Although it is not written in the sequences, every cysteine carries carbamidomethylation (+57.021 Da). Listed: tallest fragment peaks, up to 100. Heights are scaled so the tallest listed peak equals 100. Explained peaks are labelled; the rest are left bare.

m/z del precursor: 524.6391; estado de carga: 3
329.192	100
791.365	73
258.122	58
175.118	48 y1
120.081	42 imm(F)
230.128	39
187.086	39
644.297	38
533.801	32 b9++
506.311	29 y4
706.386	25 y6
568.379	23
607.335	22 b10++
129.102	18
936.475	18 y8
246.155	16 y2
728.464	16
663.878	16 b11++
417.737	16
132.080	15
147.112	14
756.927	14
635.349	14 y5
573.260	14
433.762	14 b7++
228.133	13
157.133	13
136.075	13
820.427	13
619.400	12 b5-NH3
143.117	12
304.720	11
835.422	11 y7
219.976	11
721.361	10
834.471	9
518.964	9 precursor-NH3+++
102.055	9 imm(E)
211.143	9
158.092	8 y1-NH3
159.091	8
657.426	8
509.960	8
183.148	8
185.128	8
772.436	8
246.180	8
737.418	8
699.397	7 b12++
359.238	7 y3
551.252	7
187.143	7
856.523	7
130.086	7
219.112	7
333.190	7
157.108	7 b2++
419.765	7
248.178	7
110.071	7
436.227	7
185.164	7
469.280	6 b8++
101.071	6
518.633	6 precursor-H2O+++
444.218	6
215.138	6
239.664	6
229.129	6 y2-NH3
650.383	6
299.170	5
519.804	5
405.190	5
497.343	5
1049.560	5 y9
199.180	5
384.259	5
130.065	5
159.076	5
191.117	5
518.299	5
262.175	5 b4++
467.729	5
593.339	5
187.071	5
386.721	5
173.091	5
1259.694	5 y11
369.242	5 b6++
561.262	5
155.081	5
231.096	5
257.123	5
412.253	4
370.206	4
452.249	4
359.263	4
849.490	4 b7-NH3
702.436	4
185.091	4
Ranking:
- RRPIITEAEFLAR: 99%
Modifications: none | Molecular formula: C70H118N22O19 | Intensity explained: 31% | Bonds covered: 10 of 12 | Residues whose order the peaks leave open: P3-I4
Looks chimeric with: AWFAEDPGR, 2+, precursor 524.75. Ions: 258.122 b2, 329.192 y3, 405.190 b3, 444.218 y4, 573.260 y5, 644.297 y6, 791.365 y7

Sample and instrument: Calculus prewashed and demineralised in EDTA or HCl; pellet extracted with GuHCl; soluble/insoluble fractions processed by 3 kDa ultrafiltration, acetone precipitation or SP3 beads; reduced, alkylated, trypsin digested, C18 zip-tip desalted; LC-MS/MS on Orbitrap Elite or Q Exactive. Recorded for this sample: organism: Homo sapiens; material: ancient dental calculus; protein fraction: insoluble (GuHCl). Digestion enzyme: trypsin.